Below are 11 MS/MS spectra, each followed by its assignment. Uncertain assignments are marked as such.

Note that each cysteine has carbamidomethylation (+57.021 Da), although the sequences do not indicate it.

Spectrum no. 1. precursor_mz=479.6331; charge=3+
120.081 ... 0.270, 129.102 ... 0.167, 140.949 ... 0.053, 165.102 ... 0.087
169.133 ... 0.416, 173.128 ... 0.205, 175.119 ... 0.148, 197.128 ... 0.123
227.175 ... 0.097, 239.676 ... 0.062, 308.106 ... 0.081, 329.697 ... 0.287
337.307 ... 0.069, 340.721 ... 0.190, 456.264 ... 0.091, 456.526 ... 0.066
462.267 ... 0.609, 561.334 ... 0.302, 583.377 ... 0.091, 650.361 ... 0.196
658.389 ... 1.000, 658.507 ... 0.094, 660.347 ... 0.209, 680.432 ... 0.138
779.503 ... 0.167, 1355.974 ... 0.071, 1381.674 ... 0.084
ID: VKLLEPVPVSVTR
ID confidence: very high
Modified residues: none
Monoisotopic mass: 1435.8762 Da
Precursor error: +0.8 ppm
Order taken from the database: V1-E5, S10-T12
Peak identities:
169.133  int PV-CO
175.119  y1+
197.128  int PV
227.175  int LL
329.697  y6++
340.721  b6++
462.267  y4+
561.334  y5+
583.377  b5+
658.389  y6+
680.432  b6+
779.503  b7+

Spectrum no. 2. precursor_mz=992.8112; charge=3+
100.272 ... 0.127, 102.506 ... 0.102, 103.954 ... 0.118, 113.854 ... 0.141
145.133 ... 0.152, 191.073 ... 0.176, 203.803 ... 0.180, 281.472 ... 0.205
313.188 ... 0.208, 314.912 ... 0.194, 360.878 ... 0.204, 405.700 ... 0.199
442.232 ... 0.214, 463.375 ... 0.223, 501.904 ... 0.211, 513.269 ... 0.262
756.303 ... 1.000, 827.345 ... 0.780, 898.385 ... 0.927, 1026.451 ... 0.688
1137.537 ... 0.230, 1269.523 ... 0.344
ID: GLAAAEPTANGGLALASIEDQGAAAGGYCGSR
ID confidence: low
Peak identities:
313.188  b4+
513.269  b6+
756.303  y7+
827.345  y8+
898.385  y9+
1026.451  y11+
1269.523  y13+

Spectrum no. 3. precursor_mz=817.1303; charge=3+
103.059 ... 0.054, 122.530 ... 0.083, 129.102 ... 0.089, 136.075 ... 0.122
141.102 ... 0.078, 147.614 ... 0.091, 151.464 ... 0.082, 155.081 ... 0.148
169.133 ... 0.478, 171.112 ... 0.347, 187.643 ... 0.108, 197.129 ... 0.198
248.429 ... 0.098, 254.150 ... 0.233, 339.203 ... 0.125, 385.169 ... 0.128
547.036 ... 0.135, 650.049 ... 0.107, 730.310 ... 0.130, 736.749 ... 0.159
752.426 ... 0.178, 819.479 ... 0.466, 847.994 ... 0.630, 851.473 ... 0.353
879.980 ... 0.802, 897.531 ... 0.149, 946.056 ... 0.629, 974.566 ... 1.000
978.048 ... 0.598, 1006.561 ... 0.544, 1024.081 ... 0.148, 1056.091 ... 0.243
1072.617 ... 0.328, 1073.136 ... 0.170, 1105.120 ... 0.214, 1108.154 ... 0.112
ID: VAAPVGPVGPTPTVLPM[+15.9949]GAPVPRPR
ID confidence: high
Modified residues: oxidation on M17
Monoisotopic mass: 2448.3675 Da
Precursor error: +0.6 ppm
Order taken from the database: V1-A2, P7-V8, P10-T11, P12-R25
Peak identities:
171.112  b2+
254.150  int PVG
339.203  b4+
736.749  y22+++
752.426  y14++
819.479  y16-CH4SO++
851.473  y16++
879.980  y17++
978.048  y19++
1006.561  y20++
1056.091  y21++

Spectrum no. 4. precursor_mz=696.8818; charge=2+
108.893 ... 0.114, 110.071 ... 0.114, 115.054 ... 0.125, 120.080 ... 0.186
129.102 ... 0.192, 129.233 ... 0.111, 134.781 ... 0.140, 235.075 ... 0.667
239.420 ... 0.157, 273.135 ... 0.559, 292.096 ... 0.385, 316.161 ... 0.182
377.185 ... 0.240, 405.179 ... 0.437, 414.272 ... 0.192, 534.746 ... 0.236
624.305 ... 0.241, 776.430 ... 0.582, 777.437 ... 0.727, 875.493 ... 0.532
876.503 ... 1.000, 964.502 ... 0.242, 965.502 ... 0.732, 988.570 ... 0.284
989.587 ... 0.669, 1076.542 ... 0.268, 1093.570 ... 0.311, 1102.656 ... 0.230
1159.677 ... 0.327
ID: M[+15.9949]SGLIVGSAFGPIK
ID confidence: high
Modified residues: oxidation on M1
Monoisotopic mass: 1391.7483 Da
Precursor error: +0.6 ppm
Order taken from the database: M1-S2, G7-F10, G11-K14
Peak identities:
120.080  imm(F)
129.102  y1-H2O+
235.075  b2+
292.096  b3+
377.185  a4+
405.179  b4+
414.272  y4+
776.430  y8+
875.493  y9+
988.570  y10+

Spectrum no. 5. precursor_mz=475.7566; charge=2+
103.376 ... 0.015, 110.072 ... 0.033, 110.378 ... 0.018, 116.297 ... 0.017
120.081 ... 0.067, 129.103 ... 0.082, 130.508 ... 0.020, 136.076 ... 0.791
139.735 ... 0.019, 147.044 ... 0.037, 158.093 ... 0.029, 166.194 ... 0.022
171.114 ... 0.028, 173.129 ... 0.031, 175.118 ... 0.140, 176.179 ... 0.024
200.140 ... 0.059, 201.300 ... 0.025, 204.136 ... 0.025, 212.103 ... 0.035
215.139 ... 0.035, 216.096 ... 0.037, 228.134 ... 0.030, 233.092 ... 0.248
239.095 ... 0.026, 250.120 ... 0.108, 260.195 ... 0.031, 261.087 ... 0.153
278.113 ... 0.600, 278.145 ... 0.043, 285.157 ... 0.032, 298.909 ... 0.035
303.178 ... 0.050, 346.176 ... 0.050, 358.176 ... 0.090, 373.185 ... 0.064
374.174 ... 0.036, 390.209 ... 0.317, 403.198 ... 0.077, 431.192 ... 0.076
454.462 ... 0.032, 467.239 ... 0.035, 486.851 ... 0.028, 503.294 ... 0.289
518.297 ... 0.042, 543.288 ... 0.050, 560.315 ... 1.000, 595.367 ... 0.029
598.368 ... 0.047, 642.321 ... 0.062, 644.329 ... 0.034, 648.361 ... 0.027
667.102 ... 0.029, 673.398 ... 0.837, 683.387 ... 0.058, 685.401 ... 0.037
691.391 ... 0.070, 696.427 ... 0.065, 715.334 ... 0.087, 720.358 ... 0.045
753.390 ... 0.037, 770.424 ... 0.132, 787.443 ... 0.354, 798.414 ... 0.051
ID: NYIKEQR
ID confidence: moderate
Peak identities:
136.076  imm(Y)
158.093  y1-NH3+
175.118  y1+
250.120  a2+
261.087  b2-NH3+
278.113  b2+
303.178  y2+
373.185  b3-H2O+
374.174  b3-NH3+
467.239  p-NH3++
543.288  y4-NH3+
560.315  y4+
673.398  y5+

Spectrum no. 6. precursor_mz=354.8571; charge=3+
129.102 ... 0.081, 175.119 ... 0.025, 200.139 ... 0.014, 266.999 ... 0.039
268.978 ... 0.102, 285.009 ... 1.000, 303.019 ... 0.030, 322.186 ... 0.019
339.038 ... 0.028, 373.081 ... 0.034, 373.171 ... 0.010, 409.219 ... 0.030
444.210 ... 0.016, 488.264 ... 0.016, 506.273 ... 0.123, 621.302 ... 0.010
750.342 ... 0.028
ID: TNIIDSMLR
ID confidence: high
Modified residues: none
Monoisotopic mass: 1061.5539 Da
Precursor error: -4.2 ppm
Order taken from the database: T1-I4, S6-L8
Peak identities:
175.119  y1+
488.264  y4-H2O+
506.273  y4+
621.302  y5+

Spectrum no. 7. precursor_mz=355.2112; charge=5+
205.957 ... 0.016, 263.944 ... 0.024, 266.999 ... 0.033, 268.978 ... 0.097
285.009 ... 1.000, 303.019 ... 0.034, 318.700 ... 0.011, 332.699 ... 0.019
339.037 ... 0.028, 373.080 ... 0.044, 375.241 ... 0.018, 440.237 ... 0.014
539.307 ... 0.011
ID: RKLEHLITELVHQR
ID confidence: low
Peak identities:
332.699  b5++
440.237  y3+
539.307  y4+

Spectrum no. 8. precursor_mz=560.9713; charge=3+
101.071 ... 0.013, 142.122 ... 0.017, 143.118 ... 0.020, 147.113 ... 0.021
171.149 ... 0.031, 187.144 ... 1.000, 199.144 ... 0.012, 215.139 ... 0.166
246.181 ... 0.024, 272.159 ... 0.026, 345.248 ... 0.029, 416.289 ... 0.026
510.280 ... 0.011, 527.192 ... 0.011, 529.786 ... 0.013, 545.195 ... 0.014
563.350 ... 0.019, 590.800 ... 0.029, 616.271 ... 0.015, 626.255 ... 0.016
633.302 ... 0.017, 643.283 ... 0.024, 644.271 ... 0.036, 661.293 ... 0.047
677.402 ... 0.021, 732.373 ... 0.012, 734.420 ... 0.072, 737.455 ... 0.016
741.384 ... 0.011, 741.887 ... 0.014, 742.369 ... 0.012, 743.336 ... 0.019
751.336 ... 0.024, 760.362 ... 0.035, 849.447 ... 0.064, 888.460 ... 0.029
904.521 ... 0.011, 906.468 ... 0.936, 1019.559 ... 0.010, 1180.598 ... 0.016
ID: no peptide assigned

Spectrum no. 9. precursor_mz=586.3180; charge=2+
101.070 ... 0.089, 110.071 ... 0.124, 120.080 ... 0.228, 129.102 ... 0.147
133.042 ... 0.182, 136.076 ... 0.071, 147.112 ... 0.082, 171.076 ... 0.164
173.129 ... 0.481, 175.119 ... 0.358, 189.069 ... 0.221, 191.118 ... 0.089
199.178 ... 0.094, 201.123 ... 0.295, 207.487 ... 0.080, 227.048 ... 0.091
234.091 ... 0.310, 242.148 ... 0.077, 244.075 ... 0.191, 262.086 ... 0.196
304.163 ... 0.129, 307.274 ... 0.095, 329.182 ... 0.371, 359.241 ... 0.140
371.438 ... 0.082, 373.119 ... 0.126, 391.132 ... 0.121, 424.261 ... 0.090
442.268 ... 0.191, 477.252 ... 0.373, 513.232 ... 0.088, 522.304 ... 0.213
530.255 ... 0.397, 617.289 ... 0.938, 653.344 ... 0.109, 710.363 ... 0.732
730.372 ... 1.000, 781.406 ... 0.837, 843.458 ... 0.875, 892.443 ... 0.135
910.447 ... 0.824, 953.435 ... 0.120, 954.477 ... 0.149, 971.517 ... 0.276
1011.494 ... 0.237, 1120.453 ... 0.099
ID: SLQLLSPEER
ID confidence: very high
Modified residues: none
Monoisotopic mass: 1170.6245 Da
Precursor error: -2.6 ppm
Order taken from the database: S1-L2, P7-E8
Peak identities:
101.070  imm(Q)
173.129  a2+
175.119  y1+
201.123  b2+
242.148  int LQ
304.163  y2+
329.182  b3+
424.261  b4-H2O+
442.268  b4+
477.252  y8-H2O++
513.232  y4-NH3+
530.255  y4+
617.289  y5+
730.372  y6+
843.458  y7+
971.517  y8+

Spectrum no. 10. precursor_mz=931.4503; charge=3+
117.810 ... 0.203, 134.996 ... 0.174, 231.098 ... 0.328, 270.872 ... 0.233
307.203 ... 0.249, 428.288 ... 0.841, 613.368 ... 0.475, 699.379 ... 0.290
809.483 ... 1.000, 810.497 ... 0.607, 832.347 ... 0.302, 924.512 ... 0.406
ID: TEFTQGM[+15.9949]ILPTM[+15.9949]NGESVDPVGQPALK
ID confidence: low
Peak identities:
231.098  b2+
428.288  y4+
613.368  y6+
809.483  y8+
924.512  y9+

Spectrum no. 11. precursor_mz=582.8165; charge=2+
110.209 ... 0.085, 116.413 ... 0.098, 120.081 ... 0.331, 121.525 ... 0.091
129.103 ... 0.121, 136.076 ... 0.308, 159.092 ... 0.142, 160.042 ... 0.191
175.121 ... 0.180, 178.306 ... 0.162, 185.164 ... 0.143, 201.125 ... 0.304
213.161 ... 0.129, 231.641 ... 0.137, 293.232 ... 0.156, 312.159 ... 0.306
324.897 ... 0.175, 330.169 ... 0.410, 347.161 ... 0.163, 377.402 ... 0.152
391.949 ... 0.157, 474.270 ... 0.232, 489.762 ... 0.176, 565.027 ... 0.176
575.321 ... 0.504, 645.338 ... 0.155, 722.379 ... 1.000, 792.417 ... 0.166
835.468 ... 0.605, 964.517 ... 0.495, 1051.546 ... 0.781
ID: ISELFTLEGR
ID confidence: very high
Modified residues: none
Monoisotopic mass: 1163.6186 Da
Precursor error: -0.2 ppm
Order taken from the database: L7-G9
Peak identities:
120.081  imm(F)
175.121  y1+
201.125  b2+
312.159  b3-H2O+
330.169  b3+
474.270  y4+
575.321  y5+
722.379  y6+
835.468  y7+
964.517  y8+
1051.546  y9+

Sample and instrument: Source organism: Homo sapiens. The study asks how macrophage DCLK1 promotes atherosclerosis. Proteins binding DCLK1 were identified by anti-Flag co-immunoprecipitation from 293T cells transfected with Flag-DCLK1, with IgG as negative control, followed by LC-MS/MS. Experimental condition: strain: HEK293T; material: cell lysate immunoprecipitate; genotype: Flag-DCLK1 overexpression; extract: co-immunoprecipitation. Digestion enzyme: trypsin. Peptides were fragmented with HCD and the spectra were recorded on Q Exactive Plus.